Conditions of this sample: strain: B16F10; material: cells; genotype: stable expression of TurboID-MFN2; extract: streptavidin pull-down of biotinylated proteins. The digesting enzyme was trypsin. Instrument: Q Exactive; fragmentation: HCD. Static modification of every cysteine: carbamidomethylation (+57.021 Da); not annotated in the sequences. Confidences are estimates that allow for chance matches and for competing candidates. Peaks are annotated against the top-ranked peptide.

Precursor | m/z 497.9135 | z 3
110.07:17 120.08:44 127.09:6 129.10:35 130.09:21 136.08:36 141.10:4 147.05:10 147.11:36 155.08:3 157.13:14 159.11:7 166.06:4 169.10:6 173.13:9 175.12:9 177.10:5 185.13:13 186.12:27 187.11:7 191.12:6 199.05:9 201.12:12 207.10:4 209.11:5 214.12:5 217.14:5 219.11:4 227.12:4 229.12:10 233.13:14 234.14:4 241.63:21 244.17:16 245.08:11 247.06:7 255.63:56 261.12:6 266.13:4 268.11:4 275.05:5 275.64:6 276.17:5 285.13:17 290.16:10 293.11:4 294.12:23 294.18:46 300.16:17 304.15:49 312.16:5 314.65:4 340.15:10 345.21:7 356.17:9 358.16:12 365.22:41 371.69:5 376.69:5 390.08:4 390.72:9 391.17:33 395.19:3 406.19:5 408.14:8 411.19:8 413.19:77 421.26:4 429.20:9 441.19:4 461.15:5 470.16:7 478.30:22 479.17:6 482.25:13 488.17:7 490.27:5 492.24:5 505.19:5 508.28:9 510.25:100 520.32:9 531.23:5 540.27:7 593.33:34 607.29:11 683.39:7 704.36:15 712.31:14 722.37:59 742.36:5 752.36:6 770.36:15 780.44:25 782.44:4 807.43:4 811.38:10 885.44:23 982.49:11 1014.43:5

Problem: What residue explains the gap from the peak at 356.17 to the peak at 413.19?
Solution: Subtraction gives 57.02, which matches the residue mass of glycine (G) (57.02).

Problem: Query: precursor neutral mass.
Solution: Mass (neutral) 1490.719 Da, computed as (m/z − 1.00728) × 3.

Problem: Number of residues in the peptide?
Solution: Peptide length = 13 residues.

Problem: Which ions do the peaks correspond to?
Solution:
147.11 → y1 +K
294.18 → y2 +F
365.22 → y3 +A
478.30 → y4 +I
593.33 → y5 +D
722.37 → y6 +E
885.44 → y7 +Y
982.49 → y8 +P
285.13 → b2 +FH
356.17 → b3 +A
413.19 → b4 +G
207.10 → b4++
510.25 → b5 +P
255.63 → b5++
607.29 → b6 +P
304.15 → b6++
770.36 → b7 +Y
1014.43 → b9 +ED
129.10 → y1-H2O
130.09 → y1-NH3
276.17 → y2-H2O
704.36 → y6-H2O
395.19 → b4-H2O
482.25 → a5
742.36 → a7
492.24 → parent-NH3+++
127.09 → int(GP-CO)
155.08 → int(GP)
157.13 → int(IA-CO)
185.13 → int(IA)
191.12 → int(AF-CO)
201.12 → int(DI-CO)
219.11 → int(AF)
229.12 → int(DI)
233.13 → int(PY-CO)
245.08 → int(ED)
261.12 → int(PY)
266.13 → int(HAG)
293.11 → int(YE)
300.16 → int(DIA)
340.15 → int(EDI-H2O)
358.16 → int(EDI)
408.14 → int(YED)
429.20 → int(EDIA)
505.19 → int(PYED)
110.07 → imm(H)
120.08 → imm(F)
136.08 → imm(Y)

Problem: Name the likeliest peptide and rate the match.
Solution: FHAGPPYEDIAFK, probability 99%

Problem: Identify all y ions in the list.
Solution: y1, y2, y3, y4, y5, y6, y7 and y8.

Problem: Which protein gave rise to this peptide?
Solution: Splicing factor Cactin (Cactin, Q9CS00), residues 724 to 736.

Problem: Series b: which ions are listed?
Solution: b2, b3, b4, b5, b6, b7 and b9.